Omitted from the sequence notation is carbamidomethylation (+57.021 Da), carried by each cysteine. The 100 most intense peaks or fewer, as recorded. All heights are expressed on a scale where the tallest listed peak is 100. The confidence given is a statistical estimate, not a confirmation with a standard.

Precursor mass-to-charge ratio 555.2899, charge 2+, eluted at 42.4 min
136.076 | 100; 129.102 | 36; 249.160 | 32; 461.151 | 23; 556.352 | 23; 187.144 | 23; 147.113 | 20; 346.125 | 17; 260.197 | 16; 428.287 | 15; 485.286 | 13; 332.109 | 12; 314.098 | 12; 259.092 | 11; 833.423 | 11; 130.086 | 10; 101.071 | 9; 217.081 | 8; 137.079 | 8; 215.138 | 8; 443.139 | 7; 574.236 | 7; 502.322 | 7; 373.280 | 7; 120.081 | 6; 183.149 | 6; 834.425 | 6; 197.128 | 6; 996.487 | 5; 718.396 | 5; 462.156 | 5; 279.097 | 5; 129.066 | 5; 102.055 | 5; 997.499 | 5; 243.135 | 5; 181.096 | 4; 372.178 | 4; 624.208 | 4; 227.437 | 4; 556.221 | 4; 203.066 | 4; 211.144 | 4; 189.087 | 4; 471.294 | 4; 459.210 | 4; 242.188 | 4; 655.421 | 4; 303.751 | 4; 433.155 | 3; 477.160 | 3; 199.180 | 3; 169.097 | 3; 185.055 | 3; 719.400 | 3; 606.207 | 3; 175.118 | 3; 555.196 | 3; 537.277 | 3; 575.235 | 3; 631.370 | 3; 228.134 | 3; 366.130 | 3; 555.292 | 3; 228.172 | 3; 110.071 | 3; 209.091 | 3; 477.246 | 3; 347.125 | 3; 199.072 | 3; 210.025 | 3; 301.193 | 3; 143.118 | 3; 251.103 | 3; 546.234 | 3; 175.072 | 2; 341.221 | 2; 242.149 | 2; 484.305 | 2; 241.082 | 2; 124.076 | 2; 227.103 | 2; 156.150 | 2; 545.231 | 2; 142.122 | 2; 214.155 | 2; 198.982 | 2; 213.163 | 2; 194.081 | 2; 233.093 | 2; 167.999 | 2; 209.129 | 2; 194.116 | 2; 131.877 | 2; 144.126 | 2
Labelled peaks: y1+ = 147.113; y2+ = 260.197; y3+ = 373.280; y4+ = 502.322; y5+ = 631.370; y6+ = 718.396; y7+ = 833.423; y8+ = 996.487; y1-H2O+ = 129.102; y1-NH3+ = 130.086; y2-H2O+ = 242.188; a2+ = 249.160; parent++ = 555.292; internal-DSE-H2O = 314.098; internal-DSE = 332.109; internal-SEE = 346.125; internal-YDS = 366.130; internal-EEL = 372.178; internal-SEEL = 459.210; internal-DSEE = 461.151; immonium E = 102.055; immonium Y = 136.076; immonium Y 13C = 137.079; internal-SEE 13C = 347.125; internal-DSEE 13C = 462.156; y6+ 13C = 719.400; y7+ 13C = 834.425; y8+ 13C = 997.499
Candidates:
  IYDSEELLK (secure)
PTMs: none
Chemical formula: C50H80N10O18
Error: +0.0 ppm
Share of listed intensity explained: 55%
From protein: Asparagine--tRNA ligase, cytoplasmic (AsnRS, Q9V434)
Location: 489-497
Protein's organism: Drosophila melanogaster

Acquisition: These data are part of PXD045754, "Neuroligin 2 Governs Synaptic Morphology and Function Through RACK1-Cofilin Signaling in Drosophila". The sample originates from Drosophila melanogaster. The sample: extract: affinity pull-down. Proteins were subjected to digestion with trypsin. Precursors were fragmented using HCD; instrument: Q Exactive.